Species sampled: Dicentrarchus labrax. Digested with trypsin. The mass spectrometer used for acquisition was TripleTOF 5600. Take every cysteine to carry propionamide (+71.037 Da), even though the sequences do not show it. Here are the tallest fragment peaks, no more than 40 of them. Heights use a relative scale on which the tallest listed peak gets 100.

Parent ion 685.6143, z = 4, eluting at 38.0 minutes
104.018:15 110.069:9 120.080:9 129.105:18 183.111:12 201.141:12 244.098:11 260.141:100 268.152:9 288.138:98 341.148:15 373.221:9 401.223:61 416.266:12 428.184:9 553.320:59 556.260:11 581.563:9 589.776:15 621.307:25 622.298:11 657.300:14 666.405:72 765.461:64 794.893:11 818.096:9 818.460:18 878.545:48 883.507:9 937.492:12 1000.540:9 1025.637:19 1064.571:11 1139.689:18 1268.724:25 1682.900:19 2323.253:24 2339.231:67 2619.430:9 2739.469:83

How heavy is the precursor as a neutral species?
2738.428 Da, from (m/z − 1.00728) × 4.

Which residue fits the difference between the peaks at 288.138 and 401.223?
With a residue mass of 113.084, leucine or isoleucine (L/I) matches the gap of 113.085.

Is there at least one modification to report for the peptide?
Yes. Modification list: oxidation on M13.

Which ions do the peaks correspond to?
immonium H = 110.069, immonium F = 120.080, a2 = 260.141, b2 = 288.138, int. PNE = 341.148, a3 = 373.221, b3 = 401.223, y3 = 416.266, y4 = 553.320, y5 = 666.405, y6 = 765.461, b21+++ = 818.096, y7 = 878.545, y8 = 1025.637, y18++ = 1064.571, y9 = 1139.689, y10 = 1268.724, y14 = 1682.900, y20 = 2339.231

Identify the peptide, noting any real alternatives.
CLIPNESKTPGLM(ox)ENFLVIHQLR - 0.98

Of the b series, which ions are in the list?
b2, b3 and b21.

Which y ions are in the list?
y3, y4, y5, y6, y7, y8, y9, y10, y14, y18 and y20.

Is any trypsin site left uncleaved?
1 left uncut: after K8.